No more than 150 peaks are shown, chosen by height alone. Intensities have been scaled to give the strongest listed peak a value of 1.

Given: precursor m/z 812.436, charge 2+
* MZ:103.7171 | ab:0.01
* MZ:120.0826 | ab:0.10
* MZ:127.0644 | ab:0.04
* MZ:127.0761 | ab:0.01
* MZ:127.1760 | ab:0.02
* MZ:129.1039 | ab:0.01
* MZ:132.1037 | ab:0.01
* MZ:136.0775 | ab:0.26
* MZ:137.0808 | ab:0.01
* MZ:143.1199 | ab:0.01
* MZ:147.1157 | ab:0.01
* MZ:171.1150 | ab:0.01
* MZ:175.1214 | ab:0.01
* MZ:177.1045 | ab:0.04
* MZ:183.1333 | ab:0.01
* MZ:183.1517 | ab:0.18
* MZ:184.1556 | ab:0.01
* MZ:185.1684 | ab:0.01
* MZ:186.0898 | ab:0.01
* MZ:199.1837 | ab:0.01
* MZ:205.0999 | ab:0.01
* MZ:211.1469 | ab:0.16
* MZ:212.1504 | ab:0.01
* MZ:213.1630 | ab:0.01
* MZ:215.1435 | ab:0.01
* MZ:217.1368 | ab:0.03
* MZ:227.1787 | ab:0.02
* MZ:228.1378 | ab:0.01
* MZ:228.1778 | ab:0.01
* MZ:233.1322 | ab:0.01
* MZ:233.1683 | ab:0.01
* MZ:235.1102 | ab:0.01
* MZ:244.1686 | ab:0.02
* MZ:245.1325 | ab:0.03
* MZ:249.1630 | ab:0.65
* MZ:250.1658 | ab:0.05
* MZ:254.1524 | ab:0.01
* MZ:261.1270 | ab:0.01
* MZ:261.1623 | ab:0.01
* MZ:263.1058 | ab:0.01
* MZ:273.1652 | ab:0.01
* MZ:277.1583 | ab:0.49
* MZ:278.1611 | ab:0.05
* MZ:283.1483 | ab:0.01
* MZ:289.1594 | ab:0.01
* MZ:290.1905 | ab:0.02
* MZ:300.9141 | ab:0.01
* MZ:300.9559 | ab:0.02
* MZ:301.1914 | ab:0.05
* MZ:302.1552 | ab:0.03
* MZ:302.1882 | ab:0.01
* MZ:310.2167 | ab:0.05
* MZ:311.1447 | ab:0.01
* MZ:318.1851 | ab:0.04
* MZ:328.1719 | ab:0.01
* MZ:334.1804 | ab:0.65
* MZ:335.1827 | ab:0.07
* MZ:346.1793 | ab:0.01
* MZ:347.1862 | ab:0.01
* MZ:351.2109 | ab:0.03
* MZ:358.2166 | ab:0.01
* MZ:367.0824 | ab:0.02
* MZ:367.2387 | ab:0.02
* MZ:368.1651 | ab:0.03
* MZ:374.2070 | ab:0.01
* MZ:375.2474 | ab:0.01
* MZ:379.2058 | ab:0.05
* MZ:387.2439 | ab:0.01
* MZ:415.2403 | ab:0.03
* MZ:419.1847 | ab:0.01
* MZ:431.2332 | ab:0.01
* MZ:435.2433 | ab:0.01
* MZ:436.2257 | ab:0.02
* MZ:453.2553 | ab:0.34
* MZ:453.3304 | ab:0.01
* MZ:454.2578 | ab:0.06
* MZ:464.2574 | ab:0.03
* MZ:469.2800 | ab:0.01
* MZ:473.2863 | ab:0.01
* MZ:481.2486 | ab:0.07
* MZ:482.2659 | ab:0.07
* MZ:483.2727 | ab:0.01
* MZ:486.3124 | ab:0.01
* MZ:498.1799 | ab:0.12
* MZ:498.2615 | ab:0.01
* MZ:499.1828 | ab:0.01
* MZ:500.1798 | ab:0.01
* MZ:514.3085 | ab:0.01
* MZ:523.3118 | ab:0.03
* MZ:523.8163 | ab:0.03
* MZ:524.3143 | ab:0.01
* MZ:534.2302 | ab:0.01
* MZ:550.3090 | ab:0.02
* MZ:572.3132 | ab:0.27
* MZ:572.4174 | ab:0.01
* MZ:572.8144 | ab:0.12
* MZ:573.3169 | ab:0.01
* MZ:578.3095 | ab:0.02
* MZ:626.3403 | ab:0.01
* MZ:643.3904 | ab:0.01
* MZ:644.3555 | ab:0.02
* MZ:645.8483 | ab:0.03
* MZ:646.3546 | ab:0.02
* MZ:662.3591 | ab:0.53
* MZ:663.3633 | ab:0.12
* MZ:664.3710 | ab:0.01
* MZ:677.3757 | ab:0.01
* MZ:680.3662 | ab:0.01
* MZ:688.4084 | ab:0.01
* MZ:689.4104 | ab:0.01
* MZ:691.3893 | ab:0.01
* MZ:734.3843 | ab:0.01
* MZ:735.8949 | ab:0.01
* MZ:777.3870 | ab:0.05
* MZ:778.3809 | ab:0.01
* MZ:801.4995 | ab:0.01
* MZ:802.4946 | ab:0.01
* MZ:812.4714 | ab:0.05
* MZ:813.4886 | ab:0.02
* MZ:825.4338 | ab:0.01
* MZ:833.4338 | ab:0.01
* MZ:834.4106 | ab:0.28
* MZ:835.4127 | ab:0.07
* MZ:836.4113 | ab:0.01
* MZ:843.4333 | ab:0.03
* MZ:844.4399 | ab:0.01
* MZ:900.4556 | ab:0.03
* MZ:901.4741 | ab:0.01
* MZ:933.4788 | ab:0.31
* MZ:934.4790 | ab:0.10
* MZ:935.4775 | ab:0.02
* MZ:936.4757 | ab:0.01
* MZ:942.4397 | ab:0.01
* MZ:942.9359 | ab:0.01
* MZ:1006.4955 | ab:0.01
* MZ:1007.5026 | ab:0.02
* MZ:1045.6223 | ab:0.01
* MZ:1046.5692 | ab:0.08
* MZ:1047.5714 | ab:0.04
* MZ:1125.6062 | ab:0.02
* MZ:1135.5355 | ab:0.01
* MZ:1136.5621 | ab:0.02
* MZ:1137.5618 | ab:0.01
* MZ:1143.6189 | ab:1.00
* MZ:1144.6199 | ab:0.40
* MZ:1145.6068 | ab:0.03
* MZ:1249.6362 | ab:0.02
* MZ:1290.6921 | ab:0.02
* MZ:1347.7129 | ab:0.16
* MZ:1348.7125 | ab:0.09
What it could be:
* YIGFPIVGDPTYGPK: secure
Mods: none; Formula: C79H114N16O21; Cleavages seen: 12 of 14; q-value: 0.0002; Protein: Pseudouridine synthase (RAK27_04640, A0AAW9JMW6); Position in protein: 243-257; Observed mass: 1622.857 Da; Order taken from the database: Y1-I2, P10-T11
Fragment matches: 120.0826 [imm. F], 129.1039 [y1-H2O], 136.0775 [imm. Y], 137.0808 [imm. Y M+1], 143.1199 [internal IG-CO], 147.1157 [y1], 171.1150 [internal IG], 177.1045 [internal GF-CO], 183.1517 [internal PI-CO], 184.1556 [internal PI-CO M+1], 185.1684 [internal IV-CO], 205.0999 [internal GF], 211.1469 [internal PI], 212.1504 [internal PI M+1], 213.1630 [internal IV], 217.1368 [internal FP-CO], 244.1686 [y2], 245.1325 [internal FP], 249.1630 [a2], 250.1658 [a2 M+1], 277.1583 [b2], 278.1611 [b2 M+1], 301.1914 [y3], 302.1552 [internal GFP], 310.2167 [internal PIV], 318.1851 [internal IGF], 334.1804 [b3], 335.1827 [b3 M+1], 358.2166 [internal FPI], 367.2387 [internal PIVG], 415.2403 [internal IGFP], 453.2553 [a4], 454.2578 [a4 M+1], 464.2574 [y4], 481.2486 [b4], 482.2659 [internal PIVGD], 483.2727 [internal PIVGD M+1], 550.3090 [a5], 572.3132 [y11²⁺], 572.8144 [y11²⁺ M+1], 573.3169 [y11²⁺ M+2], 578.3095 [b5], 645.8483 [y12²⁺], 646.3546 [y12²⁺ M+1], 662.3591 [y6], 663.3633 [y6 M+1], 664.3710 [y6 M+2], 691.3893 [b6], 777.3870 [y7], 834.4106 [y8], 835.4127 [y8 M+1], 836.4113 [y8 M+2], 933.4788 [y9], 934.4790 [y9 M+1], 935.4775 [y9 M+2], 936.4757 [y9 M+3], 1046.5692 [y10], 1047.5714 [y10 M+1], 1125.6062 [y11-H2O], 1143.6189 [y11], 1144.6199 [y11 M+1], 1290.6921 [y12], 1347.7129 [y13], 1348.7125 [y13 M+1]

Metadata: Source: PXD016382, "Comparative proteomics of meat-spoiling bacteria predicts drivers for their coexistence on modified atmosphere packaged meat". Digestion: trypsin. How were the spectra acquired? On Q Exactive HF-X, using HCD.